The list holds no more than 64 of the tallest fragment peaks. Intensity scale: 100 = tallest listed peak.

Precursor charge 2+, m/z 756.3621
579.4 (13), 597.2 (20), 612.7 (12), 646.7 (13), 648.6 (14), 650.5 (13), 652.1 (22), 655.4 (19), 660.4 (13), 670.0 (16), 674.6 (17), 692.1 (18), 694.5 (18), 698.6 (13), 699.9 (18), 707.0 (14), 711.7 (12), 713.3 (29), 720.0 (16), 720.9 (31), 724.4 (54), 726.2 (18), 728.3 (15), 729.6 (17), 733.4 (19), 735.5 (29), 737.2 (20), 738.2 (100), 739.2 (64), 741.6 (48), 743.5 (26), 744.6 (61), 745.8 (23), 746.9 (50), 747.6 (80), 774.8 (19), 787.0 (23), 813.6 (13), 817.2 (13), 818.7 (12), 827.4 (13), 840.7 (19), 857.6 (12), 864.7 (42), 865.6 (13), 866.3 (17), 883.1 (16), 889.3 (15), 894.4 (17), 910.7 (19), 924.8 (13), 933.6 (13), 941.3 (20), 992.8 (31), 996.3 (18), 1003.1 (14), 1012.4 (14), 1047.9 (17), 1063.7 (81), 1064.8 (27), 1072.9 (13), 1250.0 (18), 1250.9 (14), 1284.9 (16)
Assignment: DM[Oxidation]SVAQGLDYVAAR
ID confidence: confident
Next best: none found
Modified residues: oxidation on M2 | Calculated mass: 1510.7086 Da | Neutral mass: 1510.710 Da
Peak identities:
579.4 13 y_5
597.2 20 ?
612.7 12 ?
646.7 13 ?
648.6 14 b_6
650.5 13 ?
652.1 22 ?
655.4 19 ?
660.4 13 ?
670.0 16 ?
674.6 17 ?
692.1 18 ?
694.5 18 y_6
698.6 13 ?
699.9 18 ?
707.0 14 ?
711.7 12 ?
713.3 29 ?
720.0 16 ?
720.9 31 ?
724.4 54 ?
726.2 18 ?
728.3 15 ?
729.6 17 ?
733.4 19 ?
735.5 29 ?
737.2 20 ?
738.2 100 ?
739.2 64 ?
741.6 48 ?
743.5 26 ?
744.6 61 ?
745.8 23 ?
746.9 50 ?
747.6 80 parent-H2O++
774.8 19 ?
787.0 23 ?
813.6 13 ?
817.2 13 ?
818.7 12 b_8
827.4 13 ?
840.7 19 ?
857.6 12 ?
864.7 42 y_8
865.6 13 y_8 isotope
866.3 17 ?
883.1 16 ?
889.3 15 ?
894.4 17 ?
910.7 19 ?
924.8 13 ?
933.6 13 b_9
941.3 20 ?
992.8 31 y_9
996.3 18 ?
1003.1 14 ?
1012.4 14 ?
1047.9 17 ?
1063.7 81 y_10
1064.8 27 y_10 isotope
1072.9 13 ?
1250.0 18 y_12
1250.9 14 y_12 isotope
1284.9 16 ?

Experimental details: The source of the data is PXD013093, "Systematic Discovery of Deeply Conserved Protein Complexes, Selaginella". The sample was prepared from Selaginella moellendorffii. Peptides were produced with trypsin as the protease. Spectrometer: Orbitrap Fusion Lumos. Fragment masses are of low resolution, good to about 0.5 m/z.